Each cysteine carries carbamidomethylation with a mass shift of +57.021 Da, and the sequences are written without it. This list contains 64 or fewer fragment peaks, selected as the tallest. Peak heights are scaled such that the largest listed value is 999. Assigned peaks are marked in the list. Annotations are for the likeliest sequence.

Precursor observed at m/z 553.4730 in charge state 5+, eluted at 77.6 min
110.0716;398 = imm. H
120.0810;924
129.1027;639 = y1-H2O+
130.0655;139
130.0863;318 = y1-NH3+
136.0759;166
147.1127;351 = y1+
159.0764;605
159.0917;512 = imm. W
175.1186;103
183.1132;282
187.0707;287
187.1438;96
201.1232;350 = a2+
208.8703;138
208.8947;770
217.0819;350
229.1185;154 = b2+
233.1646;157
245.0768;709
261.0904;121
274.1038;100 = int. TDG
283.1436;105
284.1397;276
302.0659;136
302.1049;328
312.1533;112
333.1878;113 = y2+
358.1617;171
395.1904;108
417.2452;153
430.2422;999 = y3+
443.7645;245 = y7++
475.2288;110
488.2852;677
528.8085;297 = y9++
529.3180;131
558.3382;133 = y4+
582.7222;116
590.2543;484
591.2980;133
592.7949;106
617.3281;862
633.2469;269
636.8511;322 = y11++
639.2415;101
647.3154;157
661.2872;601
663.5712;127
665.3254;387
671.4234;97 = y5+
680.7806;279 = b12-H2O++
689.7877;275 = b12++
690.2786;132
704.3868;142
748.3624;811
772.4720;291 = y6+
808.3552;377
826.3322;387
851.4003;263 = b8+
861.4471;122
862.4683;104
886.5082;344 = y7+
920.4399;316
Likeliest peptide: LDADAHEVHCETLTDGLNTLKPWK
Chance of being right: 0.99
PTMs: only the fixed ones; Formula: C120H187N33O40S; Precursor mass error: -1.7 ppm; Share of listed intensity explained: 33%; Bond coverage: 12 of 23; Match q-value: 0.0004; Order taken from the database: L1-D2, A3-V8, H9-T12, T14-D15, G16-L17

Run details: Sample organism: Arabidopsis thaliana. The peptides result from digestion with trypsin. The mass spectrometer used was Q Exactive HF, with HCD as the fragmentation method.